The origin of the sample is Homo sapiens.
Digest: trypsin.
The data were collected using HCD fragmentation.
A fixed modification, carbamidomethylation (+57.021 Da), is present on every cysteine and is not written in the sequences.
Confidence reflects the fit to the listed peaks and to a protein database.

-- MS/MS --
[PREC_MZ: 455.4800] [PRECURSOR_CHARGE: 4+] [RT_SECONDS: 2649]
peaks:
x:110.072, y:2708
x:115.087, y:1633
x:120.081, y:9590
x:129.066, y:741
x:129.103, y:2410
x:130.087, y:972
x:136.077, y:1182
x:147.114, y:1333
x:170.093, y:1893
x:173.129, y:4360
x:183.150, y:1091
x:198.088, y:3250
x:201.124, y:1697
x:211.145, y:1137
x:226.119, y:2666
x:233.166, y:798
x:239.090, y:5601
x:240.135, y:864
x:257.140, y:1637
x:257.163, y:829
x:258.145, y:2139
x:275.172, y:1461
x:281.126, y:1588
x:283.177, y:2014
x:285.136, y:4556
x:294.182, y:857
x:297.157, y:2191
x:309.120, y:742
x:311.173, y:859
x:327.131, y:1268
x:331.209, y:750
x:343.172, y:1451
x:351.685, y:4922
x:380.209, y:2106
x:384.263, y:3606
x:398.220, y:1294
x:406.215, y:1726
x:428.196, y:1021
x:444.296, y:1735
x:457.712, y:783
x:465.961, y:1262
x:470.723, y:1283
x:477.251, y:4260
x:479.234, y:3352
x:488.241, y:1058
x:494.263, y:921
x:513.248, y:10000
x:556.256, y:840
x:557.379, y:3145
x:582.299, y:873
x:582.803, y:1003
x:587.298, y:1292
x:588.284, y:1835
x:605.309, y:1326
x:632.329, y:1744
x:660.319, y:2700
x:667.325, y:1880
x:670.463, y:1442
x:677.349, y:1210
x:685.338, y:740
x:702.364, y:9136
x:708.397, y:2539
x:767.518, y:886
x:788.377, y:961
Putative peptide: HFLDFQGSAIPQAMQK as its M+1 isotope (tentative, 45%); alternatively HFLDFQ[+0.9840]GSAIPQAMQK (tentative, 45%)
From protein: Prostaglandin reductase 3 (PTGR3, Q8N4Q0)
Residues: 20-35
Organism: Homo sapiens
Neutral mass: 1817.891 Da (M+1 peak)
Ions assigned for the first candidate: 147.114 is y1, 275.172 is y2, 406.215 is y3, 477.251 is y4, 605.309 is y5, 702.364 is y6, 351.685 is y6²⁺, 285.136 is b2, 398.220 is b3, 513.248 is b4, 660.319 is b5, 788.377 is b6, 129.103 is y1-H2O, 130.087 is y1-NH3, 257.163 is y2-H2O, 258.145 is y2-NH3, 588.284 is y5-NH3, 685.338 is y6-NH3, 343.172 is y6-NH3²⁺, 380.209 is b3-H2O, 457.712 is b8-H2O²⁺, 257.140 is a2, 183.150 is int(IP-CO), 211.145 is int(IP), 226.119 is int(PQ), 297.157 is int(PQA), 428.196 is int(PQAM), 556.256 is int(PQAMQ), 110.072 is imm(H), 120.081 is imm(F)